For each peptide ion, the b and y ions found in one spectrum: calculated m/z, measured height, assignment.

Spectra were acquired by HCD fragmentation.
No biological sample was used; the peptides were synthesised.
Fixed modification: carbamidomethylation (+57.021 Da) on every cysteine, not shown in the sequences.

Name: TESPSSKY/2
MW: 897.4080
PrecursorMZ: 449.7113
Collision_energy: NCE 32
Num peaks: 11
182.081 120 y(1)
231.098 999 b(2)
291.150 250 y(5)^2
310.176 230 y(2)
318.130 140 b(3)
334.666 50 y(6)^2
397.208 220 y(3)
484.240 250 y(4)
581.293 539 y(5)
668.325 809 y(6)
797.368 60 y(7)

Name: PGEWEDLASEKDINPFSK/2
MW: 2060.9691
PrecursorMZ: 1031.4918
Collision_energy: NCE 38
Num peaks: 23
147.113 130 y(1)
155.081 420 b(2)
234.145 460 y(2)
284.124 999 b(3)
381.213 150 y(3)
470.203 260 b(4)
478.266 899 y(4)
592.309 250 y(5)
599.246 430 b(5)
679.299 100 b(12)^2
705.393 120 y(6)
714.273 380 b(6)
820.420 120 y(7)
827.357 140 b(7)
898.394 70 b(8)
948.515 90 y(8)
1077.557 30 y(9)
1114.469 30 b(10)
1164.589 140 y(10)
1235.627 130 y(11)
1348.711 60 y(12)
1357.591 30 b(12)
1463.738 40 y(13)

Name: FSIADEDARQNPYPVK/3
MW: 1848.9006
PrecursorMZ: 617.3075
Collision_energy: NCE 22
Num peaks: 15
235.108 330 b(2)
343.234 20 y(3)
348.192 60 b(3)
419.229 60 b(4)
534.256 30 b(5)
536.799 160 y(9)^2
594.312 50 y(10)^2
603.350 30 y(5)
624.286 20 b(11)^2
658.833 70 y(11)^2
716.347 360 y(12)^2
751.865 999 y(13)^2
778.325 30 b(7)
808.407 939 y(14)^2
851.923 470 y(15)^2

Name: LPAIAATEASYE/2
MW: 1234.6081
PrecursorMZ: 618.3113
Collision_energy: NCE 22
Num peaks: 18
148.060 934 y(1)
211.144 22 b(2)
282.181 43 b(3)
311.124 999 y(2)
395.265 65 b(4)
398.156 174 y(3)
466.302 54 b(5)
469.193 76 y(4)
537.340 98 b(6)
598.235 33 y(5)
638.387 54 b(7)
699.283 43 y(6)
767.430 152 b(8)
770.320 22 y(7)
838.467 304 b(9)
841.357 33 y(8)
925.499 423 b(10)
1088.562 130 b(11)

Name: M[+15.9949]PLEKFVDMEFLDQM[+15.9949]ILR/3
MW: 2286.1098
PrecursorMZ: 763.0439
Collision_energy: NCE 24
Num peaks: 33
175.119 60 y(1)
245.095 10 b(2)
288.203 60 y(2)
338.694 10 y(5)^2
396.208 20 y(6)^2
401.287 30 y(3)
452.750 50 y(7)^2
487.222 10 b(4)
488.744 20 b(8)^2
526.284 70 y(8)^2
548.323 40 y(4)
554.264 30 b(9)^2
618.786 140 b(10)^2
676.381 80 y(5)
692.320 170 b(11)^2
748.862 70 b(12)^2
762.385 10 b(6)
763.373 999 y(12)^2
791.408 290 y(6)
806.375 60 b(13)^2
861.454 20 b(7)
870.405 30 b(14)^2
904.492 170 y(7)
943.922 30 b(15)^2
965.476 10 y(15)^2
976.481 20 b(8)
1000.464 20 b(16)^2
1051.560 90 y(8)
1057.006 10 b(17)^2
1107.521 10 b(9)
1180.603 30 y(9)
1236.564 40 b(10)
1383.632 20 b(11)

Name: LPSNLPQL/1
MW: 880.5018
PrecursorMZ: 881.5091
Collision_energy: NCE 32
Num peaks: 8
211.144 90 b(2)
260.160 70 y(2)
357.213 869 y(3)
412.219 999 b(4)
470.297 110 y(4)
525.303 689 b(5)
750.414 80 b(7)
768.425 120 y(7)

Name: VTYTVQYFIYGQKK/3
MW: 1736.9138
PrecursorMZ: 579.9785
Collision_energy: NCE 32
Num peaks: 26
147.113 121 y(1)
201.123 838 b(2)
275.208 222 y(2)
312.179 81 y(5)^2
364.187 50 b(3)
368.721 40 y(6)^2
403.266 61 y(3)
442.255 50 y(7)^2
460.288 575 y(4)
465.234 81 b(4)
523.787 61 y(8)^2
564.303 40 b(5)
587.816 242 y(9)^2
623.351 999 y(5)
637.351 353 y(10)^2
687.874 444 y(11)^2
692.361 40 b(6)
736.435 596 y(6)
769.406 404 y(12)^2
819.930 212 y(13)^2
855.425 20 b(7)
883.504 767 y(7)
1046.567 848 y(8)
1174.625 504 y(9)
1273.694 212 y(10)
1374.742 121 y(11)

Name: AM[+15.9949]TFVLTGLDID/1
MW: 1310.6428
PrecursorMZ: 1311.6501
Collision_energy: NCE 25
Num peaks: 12
320.127 130 b(3)
467.196 350 b(4)
566.264 699 b(5)
633.309 509 y(6)
679.348 709 b(6)
746.393 769 y(7)
780.396 649 b(7)
837.417 460 b(8)
845.461 120 y(8)
950.502 729 b(9)
1065.529 999 b(10)
1178.613 470 b(11)

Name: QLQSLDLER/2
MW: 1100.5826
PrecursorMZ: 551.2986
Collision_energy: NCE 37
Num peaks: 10
175.119 490 y(1)
242.150 160 b(2)
304.162 130 y(2)
370.208 40 b(3)
417.246 779 y(3)
532.273 559 y(4)
645.357 310 y(5)
732.389 999 y(6)
860.447 659 y(7)
973.531 100 y(8)

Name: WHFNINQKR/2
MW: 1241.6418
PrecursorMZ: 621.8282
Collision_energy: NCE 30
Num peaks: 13
175.119 170 y(1)
324.146 669 b(2)
460.259 10 y(7)^2
471.214 100 b(3)
528.789 609 y(8)^2
545.315 100 y(4)
585.257 20 b(4)
658.399 60 y(5)
698.341 10 b(5)
772.442 280 y(6)
919.511 999 y(7)
1056.570 20 y(8)
1068.537 20 b(8)

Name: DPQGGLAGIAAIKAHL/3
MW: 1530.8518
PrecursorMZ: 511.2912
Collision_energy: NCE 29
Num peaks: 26
132.102 482 y(1)
213.087 268 b(2)
269.161 196 y(2)
326.711 125 y(6)^2
340.198 107 y(3)
341.146 178 b(3)
362.229 321 y(7)^2
398.167 89 b(4)
418.771 89 y(8)^2
447.282 392 y(9)^2
468.293 178 y(4)
482.801 392 y(10)^2
539.343 107 y(11)^2
567.853 196 y(12)^2
568.273 89 b(6)
581.377 196 y(5)
596.364 999 y(13)^2
639.310 54 b(7)
652.414 589 y(6)
660.393 232 y(14)^2
696.331 339 b(8)
700.886 107 b(15)^2
723.451 624 y(7)
809.415 143 b(9)
893.557 232 y(9)
964.594 54 y(10)

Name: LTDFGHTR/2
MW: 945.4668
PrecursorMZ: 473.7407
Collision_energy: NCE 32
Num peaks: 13
175.119 110 y(1)
215.139 180 b(2)
235.627 30 y(4)^2
276.167 100 y(2)
309.161 250 y(5)^2
330.166 60 b(3)
366.675 170 y(6)^2
413.226 100 y(3)
417.199 330 y(7)^2
470.247 480 y(4)
617.315 819 y(5)
732.342 999 y(6)
833.390 599 y(7)

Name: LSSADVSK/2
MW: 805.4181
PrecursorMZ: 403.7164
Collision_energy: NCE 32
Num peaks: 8
147.113 110 y(1)
201.123 190 b(2)
234.145 500 y(2)
333.213 290 y(3)
448.240 160 y(4)
519.277 170 y(5)
606.309 699 y(6)
693.341 999 y(7)